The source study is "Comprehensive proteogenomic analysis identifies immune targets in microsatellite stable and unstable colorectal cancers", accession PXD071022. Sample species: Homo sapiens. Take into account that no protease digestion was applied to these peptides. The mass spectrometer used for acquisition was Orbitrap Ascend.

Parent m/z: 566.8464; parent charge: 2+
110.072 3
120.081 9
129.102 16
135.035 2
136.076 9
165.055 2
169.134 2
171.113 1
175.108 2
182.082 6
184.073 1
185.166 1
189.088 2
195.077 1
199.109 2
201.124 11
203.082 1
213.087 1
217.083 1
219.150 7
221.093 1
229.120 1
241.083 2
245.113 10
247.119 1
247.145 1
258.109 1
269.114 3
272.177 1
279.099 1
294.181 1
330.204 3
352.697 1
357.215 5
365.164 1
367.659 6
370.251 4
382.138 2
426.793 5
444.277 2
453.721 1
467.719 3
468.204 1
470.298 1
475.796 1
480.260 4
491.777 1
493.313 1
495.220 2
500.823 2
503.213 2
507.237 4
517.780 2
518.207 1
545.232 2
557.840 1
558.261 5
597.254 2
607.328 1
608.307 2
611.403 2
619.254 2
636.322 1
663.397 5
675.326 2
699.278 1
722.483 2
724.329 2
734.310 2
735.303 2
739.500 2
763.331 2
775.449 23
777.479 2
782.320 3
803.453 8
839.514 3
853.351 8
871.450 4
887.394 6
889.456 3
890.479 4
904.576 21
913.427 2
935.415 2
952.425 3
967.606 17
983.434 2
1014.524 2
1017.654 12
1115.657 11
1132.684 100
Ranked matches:
1) DIKIRVNKF 0.99
PTMs: none
Precursor mass error: +1.6 ppm
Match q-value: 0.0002
Protein match: DNA (cytosine-5)-methyltransferase 1 (DNMT1, P26358)
Order taken from the database: R5-N7
Fragment annotation: {"294.18": "y2", "663.40": "y5", "904.58": "y7", "1017.65": "y8", "229.12": "b2", "357.22": "b3", "470.30": "b4", "839.51": "b7", "967.61": "b8", "444.28": "y7-NH3++", "500.82": "y8-NH3++", "475.80": "b8-NH3++", "201.12": "a2", "557.84": "p-H2O++", "1132.68": "p", "120.08": "F immonium"}